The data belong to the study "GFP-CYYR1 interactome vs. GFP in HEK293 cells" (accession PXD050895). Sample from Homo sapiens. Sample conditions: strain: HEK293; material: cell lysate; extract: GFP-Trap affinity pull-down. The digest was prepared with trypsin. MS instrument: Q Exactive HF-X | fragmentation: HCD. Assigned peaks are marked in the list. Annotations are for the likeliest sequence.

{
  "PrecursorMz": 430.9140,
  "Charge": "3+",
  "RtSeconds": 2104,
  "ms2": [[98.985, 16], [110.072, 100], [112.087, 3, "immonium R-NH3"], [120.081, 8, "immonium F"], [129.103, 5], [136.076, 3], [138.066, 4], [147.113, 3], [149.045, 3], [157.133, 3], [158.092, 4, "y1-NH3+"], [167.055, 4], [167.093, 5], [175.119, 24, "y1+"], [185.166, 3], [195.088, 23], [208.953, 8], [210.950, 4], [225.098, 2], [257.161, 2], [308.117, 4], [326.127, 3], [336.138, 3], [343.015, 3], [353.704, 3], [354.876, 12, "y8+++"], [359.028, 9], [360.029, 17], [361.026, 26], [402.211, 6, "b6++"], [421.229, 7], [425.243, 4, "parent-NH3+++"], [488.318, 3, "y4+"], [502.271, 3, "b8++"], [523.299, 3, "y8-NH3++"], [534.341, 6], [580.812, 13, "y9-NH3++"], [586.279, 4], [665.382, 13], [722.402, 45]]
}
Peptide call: LDRFRDSILR (90%)
Molecular formula: C56H95N19O16; Theoretical neutral mass: 1289.7204 Da; Precursor mass error: -0.2 ppm; Explained intensity: 20%; Cleavages seen: 4 of 9; Protein match: Fatty acid synthase (FASN, P49327); Protein's organism: Homo sapiens; Precursor neutral mass: 1289.720 Da; Residues whose order the peaks leave open: L1-D2, R3-D6, S7-I8
Looks chimeric with: HGMFLVR, charge 2, m/z 430.23; its peaks: 195.088: b2+; 326.127: b3+; 534.341: y4+; 586.279: b5+; 665.382: y5+; 722.402: y6+